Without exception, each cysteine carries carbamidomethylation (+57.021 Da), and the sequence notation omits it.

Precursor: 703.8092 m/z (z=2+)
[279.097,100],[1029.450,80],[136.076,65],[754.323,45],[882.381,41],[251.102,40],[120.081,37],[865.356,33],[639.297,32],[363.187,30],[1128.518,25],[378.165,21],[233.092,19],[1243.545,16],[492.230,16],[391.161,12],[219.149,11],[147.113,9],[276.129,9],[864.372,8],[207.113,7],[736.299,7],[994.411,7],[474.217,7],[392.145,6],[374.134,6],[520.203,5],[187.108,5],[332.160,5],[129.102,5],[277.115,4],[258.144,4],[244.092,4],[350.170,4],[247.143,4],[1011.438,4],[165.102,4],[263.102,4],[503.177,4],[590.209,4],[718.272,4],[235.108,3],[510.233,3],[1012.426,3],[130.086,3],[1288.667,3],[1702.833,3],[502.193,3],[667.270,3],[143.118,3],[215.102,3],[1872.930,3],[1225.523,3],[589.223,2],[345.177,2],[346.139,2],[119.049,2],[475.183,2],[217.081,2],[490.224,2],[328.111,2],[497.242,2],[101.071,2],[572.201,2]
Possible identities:
1. YDVFQDFESEK, 0.99
PTMs: none | Precursor mass error: +0.1 ppm | Intensity explained: 87% | Order not fixed by the main ion series: S9-E10
Peak annotations: imm Q (101.07); imm F (120.08); y1-H2O (129.10); y1-NH3 (130.09); imm Y (136.08); y1 (147.11); internal DV-CO (187.11); internal DV (215.10); internal ES (217.08); internal VF-CO (219.15); internal DF-CO (235.11); internal QD (244.09); internal VF (247.14); a2 (251.10); y2-H2O (258.14); internal DF (263.10); internal FE (277.12); b2 (279.10); y3-H2O (345.18); a3 (350.17); y3 (363.19); internal DFE-H2O (374.13); b3 (378.17); internal FQD (391.16); internal DFE (392.15); y4-H2O (474.22); y4 (492.23); internal QDFE (520.20); y5 (639.30); y6 (754.32); y7-H2O (864.37); y7-NH3 (865.36); y7 (882.38); y8-H2O (1011.44); y8-NH3 (1012.43); y8 (1029.45); y9 (1128.52); y10 (1243.55)

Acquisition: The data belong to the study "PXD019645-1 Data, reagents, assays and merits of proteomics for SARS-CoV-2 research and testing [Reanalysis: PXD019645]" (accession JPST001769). The sample was digested using trypsin. The instrument in this experiment was Orbitrap Fusion Lumos.